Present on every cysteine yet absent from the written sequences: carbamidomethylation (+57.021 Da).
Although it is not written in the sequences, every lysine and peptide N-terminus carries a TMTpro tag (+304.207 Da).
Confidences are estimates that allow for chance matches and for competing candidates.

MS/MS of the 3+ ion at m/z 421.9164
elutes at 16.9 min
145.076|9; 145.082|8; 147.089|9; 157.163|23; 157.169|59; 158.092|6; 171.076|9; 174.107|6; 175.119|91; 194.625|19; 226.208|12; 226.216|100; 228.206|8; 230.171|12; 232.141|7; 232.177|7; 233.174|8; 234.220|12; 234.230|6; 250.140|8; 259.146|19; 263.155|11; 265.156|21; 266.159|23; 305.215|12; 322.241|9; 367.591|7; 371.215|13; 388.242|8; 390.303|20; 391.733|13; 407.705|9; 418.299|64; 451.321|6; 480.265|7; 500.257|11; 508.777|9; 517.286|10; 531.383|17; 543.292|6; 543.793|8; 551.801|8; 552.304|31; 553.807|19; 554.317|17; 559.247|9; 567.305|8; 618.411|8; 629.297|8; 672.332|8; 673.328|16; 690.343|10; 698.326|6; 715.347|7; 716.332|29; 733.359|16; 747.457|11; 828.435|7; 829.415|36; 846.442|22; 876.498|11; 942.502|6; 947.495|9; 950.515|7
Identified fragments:
175.119: y1 +R
388.242: y3 +GR
194.625: y3^2
517.286: y4 +E
259.146: y4^2
733.359: y6 +SE
846.442: y7 +L
418.299: b1 +I
531.383: b2 +L
618.411: b3 +S
747.457: b4 +E
876.498: b5 +E
158.092: y1-17
371.215: y3-17
500.257: y4-17
250.140: y4-18^2
629.297: y5-17
715.347: y6-18
716.332: y6-17
828.435: y7-18
829.415: y7-17
390.303: a1
305.215: cleaved tag
Rank 1: ILSEEGRR
P(correct): 98%
PTMs: only the fixed ones
Molecular formula: C47[13C]7H95N15[15N]2O17
Precursor error: +0.5 ppm
Explained intensity: 44%
Bond coverage: 6 of 7
Taxon: Mus musculus

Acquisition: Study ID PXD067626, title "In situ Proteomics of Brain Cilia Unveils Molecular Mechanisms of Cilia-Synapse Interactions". Species of origin: Mus musculus. Sample conditions: extract: streptavidin-enriched biotinylated proteins; fraction: fraction 4. The enzyme used for digestion was trypsin. The peptide ions were fragmented by HCD.